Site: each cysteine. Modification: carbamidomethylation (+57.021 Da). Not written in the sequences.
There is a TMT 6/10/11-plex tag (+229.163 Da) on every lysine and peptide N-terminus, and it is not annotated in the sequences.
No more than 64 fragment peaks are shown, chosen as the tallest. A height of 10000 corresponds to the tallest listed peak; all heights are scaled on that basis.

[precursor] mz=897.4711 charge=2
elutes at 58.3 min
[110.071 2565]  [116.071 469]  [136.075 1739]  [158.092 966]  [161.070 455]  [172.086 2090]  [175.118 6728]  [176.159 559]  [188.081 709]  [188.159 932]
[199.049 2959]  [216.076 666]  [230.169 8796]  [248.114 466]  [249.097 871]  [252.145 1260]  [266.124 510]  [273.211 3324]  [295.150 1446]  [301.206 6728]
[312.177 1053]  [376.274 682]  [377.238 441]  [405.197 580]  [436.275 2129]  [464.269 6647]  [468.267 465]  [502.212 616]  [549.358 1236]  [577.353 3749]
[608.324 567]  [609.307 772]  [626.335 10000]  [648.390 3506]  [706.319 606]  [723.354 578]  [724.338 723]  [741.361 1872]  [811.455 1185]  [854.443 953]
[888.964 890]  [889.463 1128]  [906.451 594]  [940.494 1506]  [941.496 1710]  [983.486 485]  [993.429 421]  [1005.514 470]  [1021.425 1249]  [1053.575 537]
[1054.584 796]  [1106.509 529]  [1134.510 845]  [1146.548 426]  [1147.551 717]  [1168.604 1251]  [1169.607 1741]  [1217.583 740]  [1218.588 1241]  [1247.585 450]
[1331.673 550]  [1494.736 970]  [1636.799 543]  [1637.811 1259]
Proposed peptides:
1. AYIAYELN[+0.9840]SVQHR, probability 99%
Formula: C78[13C]4H125N20[15N]O24 | Calculated monoisotopic mass: 1792.9311 Da | Intensity explained: 75% | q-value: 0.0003 | Protein: Acetyl-CoA carboxylase 1 (Acaca, Q5SWU9) | Location: 1156-1168
What each peak is: immonium H = 110.07, immonium Y = 136.08, y1-NH3 = 158.09, y1 = 175.12, intact tag = 230.17, internal QH = 266.12, a1 = 273.21, y2-NH3 = 295.15, b1 = 301.21, y2 = 312.18, a2 = 436.28, b2 = 464.27, a3 = 549.36, b3 = 577.35, y5-H2O = 608.32, y5 = 626.34, b4 = 648.39, y6-H2O = 723.35, y6-NH3 = 724.34, y6 = 741.36, b5 = 811.46, y7 = 854.44, precursor-NH3++ = 888.96, precursor-NH3++ isotope = 889.46, b6 = 940.49, b6 isotope = 941.50, y8 = 983.49, b7 = 1053.58, y9 = 1146.55, b8 = 1168.60, b8 isotope = 1169.61, y10 = 1217.58

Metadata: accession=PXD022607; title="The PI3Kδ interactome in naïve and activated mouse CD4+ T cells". The sample is from Mus musculus. Experimental condition: material: CD4+ T cell blasts; extract: streptavidin affinity purification; mixed: p110δ-AviTag vs control pull-down, unstimulated vs TCR-stimulated. Enzymatic digestion was performed using trypsin. Precursors were fragmented using HCD; instrument: Q Exactive Plus.